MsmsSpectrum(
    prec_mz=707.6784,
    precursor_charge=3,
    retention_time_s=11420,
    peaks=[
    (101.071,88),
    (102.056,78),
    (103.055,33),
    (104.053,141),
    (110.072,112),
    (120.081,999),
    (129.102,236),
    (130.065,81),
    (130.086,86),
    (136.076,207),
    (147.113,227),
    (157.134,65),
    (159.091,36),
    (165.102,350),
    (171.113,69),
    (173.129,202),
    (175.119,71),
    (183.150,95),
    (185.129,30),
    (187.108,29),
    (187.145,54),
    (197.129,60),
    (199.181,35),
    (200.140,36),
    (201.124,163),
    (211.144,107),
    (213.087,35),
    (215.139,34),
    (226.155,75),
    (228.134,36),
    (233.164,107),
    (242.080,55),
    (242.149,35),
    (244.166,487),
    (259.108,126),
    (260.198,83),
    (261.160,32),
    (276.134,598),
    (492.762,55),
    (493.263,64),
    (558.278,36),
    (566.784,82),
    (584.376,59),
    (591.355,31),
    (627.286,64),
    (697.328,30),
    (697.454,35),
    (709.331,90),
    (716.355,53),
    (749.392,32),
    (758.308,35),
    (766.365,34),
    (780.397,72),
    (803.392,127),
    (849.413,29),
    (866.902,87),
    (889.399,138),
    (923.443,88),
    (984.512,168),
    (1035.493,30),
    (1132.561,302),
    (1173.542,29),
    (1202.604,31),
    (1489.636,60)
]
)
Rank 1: FQISNN[Deamidated]GQVPC[Carbamidomethyl]HFSFIPK, fair / FQISNNGQ[Deamidated]VPC[Carbamidomethyl]HFSFIPK, speculative
From protein: Inositol polyphosphate 5-phosphatase OCRL (OCRL, Q01968)
Location: 587-604
Neutral mass: 2120.013 Da
Peak annotations (first sequence): immonium F = 120.081; b2 = 276.134; y2 = 244.166; y9 = 1132.561; y1-H2O = 129.102; y1 = 147.113; IS-CO internal = 173.129; IS internal = 201.124; b2-NH3 = 259.108; immonium H = 110.072; IP internal = 211.144; FI-CO internal = 233.164; IP-CO internal = 183.150; immonium Q = 101.071; y16++ = 923.443; y15++ = 866.902; y1-NH3 = 130.086; y9++ = 566.784; y2-H2O = 226.155; VP internal = 197.129; QV-CO internal = 200.140; y9-NH3++ = 558.278; QV internal = 228.134; QI internal = 242.149; y13++ = 766.365; FI internal = 261.160; y5 = 591.355; y8 = 1035.493

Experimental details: Species: Homo sapiens. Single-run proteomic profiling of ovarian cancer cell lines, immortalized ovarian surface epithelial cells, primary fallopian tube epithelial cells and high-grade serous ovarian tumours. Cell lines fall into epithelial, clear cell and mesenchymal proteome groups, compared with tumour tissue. The sample: material: cell line; strain: OVISE. Protease used: trypsin. Fragmentation: HCD.